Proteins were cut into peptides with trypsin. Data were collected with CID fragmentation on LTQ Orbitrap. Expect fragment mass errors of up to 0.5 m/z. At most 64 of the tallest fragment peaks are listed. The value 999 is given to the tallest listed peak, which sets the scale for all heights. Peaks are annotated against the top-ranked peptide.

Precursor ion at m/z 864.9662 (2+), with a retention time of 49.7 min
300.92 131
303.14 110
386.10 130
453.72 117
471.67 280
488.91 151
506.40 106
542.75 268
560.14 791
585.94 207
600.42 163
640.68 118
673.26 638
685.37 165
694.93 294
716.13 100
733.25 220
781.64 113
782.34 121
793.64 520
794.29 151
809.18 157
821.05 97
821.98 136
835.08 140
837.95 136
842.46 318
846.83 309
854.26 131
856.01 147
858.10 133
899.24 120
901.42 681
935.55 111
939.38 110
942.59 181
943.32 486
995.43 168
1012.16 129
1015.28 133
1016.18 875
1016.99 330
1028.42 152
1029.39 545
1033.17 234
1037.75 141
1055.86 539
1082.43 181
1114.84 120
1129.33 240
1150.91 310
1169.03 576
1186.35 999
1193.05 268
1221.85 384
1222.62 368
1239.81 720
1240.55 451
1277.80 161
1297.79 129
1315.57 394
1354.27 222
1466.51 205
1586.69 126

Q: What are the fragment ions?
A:
mz,ion
560.14,y6+
673.26,y7+
901.42,y9+
1186.35,y12+
1315.57,y13+
1586.69,y16+
793.64,y16++
300.92,b4+
943.32,b10+
1240.55,b13+
386.10,a5+
685.37,a8+
1028.42,a11+
856.01,p-H2O++

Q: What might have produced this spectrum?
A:
1. AATGIEGLDDILAGGLSR, probability 0.99

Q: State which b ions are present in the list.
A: b4, b10 and b13.

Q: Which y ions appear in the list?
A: y6, y7, y9, y12, y13 and y16.